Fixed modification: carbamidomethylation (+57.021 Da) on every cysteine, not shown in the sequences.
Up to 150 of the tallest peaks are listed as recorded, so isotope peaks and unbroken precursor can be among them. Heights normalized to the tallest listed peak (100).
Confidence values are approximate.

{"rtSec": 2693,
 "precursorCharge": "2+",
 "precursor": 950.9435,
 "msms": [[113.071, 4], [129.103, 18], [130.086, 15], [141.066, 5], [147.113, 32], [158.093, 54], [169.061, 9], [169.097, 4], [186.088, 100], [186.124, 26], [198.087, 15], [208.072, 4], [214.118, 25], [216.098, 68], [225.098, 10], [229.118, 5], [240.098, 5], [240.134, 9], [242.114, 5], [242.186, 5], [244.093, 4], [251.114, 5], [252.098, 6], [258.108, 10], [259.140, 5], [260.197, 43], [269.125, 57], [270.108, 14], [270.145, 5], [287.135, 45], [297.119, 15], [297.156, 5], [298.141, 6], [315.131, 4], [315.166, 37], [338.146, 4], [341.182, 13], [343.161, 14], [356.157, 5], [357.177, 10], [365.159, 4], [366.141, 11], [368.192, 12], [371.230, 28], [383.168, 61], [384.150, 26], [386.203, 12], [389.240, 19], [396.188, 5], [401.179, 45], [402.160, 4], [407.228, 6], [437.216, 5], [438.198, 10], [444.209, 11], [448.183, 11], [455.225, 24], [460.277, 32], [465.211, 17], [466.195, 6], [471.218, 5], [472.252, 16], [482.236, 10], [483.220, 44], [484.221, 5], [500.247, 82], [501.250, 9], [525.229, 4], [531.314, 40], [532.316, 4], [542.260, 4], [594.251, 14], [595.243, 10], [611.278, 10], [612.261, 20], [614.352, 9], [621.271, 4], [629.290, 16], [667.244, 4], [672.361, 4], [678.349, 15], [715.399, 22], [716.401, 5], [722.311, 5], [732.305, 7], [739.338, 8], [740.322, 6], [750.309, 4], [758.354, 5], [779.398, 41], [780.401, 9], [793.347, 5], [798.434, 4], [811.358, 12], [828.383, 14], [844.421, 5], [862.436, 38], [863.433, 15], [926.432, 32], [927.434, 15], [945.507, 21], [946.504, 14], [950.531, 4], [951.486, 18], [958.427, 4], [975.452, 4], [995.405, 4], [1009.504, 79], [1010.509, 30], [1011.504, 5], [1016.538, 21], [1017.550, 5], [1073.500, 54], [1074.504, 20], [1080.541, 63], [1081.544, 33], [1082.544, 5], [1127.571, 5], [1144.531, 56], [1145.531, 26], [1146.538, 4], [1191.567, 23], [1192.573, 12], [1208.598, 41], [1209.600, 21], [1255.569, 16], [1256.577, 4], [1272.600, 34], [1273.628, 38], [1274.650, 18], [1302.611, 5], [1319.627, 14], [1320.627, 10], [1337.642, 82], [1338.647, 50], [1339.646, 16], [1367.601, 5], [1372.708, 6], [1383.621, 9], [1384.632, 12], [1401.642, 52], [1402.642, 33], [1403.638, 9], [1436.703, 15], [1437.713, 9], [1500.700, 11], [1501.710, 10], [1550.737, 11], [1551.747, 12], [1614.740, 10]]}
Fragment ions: 147.113 y1, 260.197 y2, 389.240 y3, 460.277 y4, 531.314 y5, 678.349 y6, 779.398 y7, 926.432 y8, 1073.500 y9, 1144.531 y10, 1272.600 y11, 1401.642 y12, 1500.700 y13, 1614.740 y14, 186.088 b2, 287.135 b3, 401.179 b4, 500.247 b5, 629.290 b6, 828.383 b8, 975.452 b9, 129.103 y1-H2O, 130.086 y1-NH3, 242.186 y2-H2O, 371.230 y3-H2O, 614.352 y6-CH4SO, 715.399 y7-CH4SO, 862.436 y8-CH4SO, 1009.504 y9-CH4SO, 1080.541 y10-CH4SO, 1208.598 y11-CH4SO, 1255.569 y11-NH3, 1337.642 y12-CH4SO, 1383.621 y12-H2O, 1436.703 y13-CH4SO, 169.061 b2-NH3, 269.125 b3-H2O, 270.108 b3-NH3, 383.168 b4-H2O, 384.150 b4-NH3, 482.236 b5-H2O, 483.220 b5-NH3, 611.278 b6-H2O, 612.261 b6-NH3, 739.338 b7-H2O, 740.322 b7-NH3, 811.358 b8-NH3, 958.427 b9-NH3, 158.093 a2, 259.140 a3, 472.252 a5, 186.124 int. NV-CO, 198.087 int. TN-H2O, 214.118 int. NV, 216.098 int. TN, 229.118 int. VE, 240.098 int. EQ-H2O, 258.108 int. EQ, 297.156 int. TNV-H2O, 315.166 int. TNV, 343.161 int. NVE, 357.177 int. VEQ, 386.203 int. ATNV, 444.209 int. TNVE, 471.218 int. NVEQ, 484.221 b5-NH3 13C, 501.250 b5 13C, 532.316 y5 13C, 716.401 y7-CH4SO 13C, 780.401 y7 13C, 863.433 y8-CH4SO 13C, 927.434 y8 13C, 1010.509 y9-CH4SO 13C, 1011.504 y9-CH4SO 13C2, 1074.504 y9 13C, 1081.544 y10-CH4SO 13C, 1082.544 y10-CH4SO 13C2, 1145.531 y10 13C, 1146.538 y10 13C2, 1209.600 y11-CH4SO 13C, 1256.577 y11-NH3 13C, 1338.647 y12-CH4SO 13C, 1339.646 y12-CH4SO 13C2, 1384.632 y12-H2O 13C, 1402.642 y12 13C, 1403.638 y12 13C2, 1437.713 y13-CH4SO 13C, 1501.710 y13 13C
Rank 1: NATNVEQAFM[Oxidation]TM[Oxidation]AAEIK 0.99
Elemental formula: C79H129N21O29S2
Calculated monoisotopic mass: 1899.8706 Da
Precursor error: +0.9 ppm
Share of listed intensity explained: 80%
Cleavages seen: 15 of 16

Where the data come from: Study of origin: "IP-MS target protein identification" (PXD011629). Conditions of this sample: material: SDS-PAGE gel band of immunoprecipitate; treatment: immunoprecipitation with monoclonal antibody; extract: antibody pull-down, in-gel digest. Proteolysis: trypsin. MS/MS fragmentation: HCD.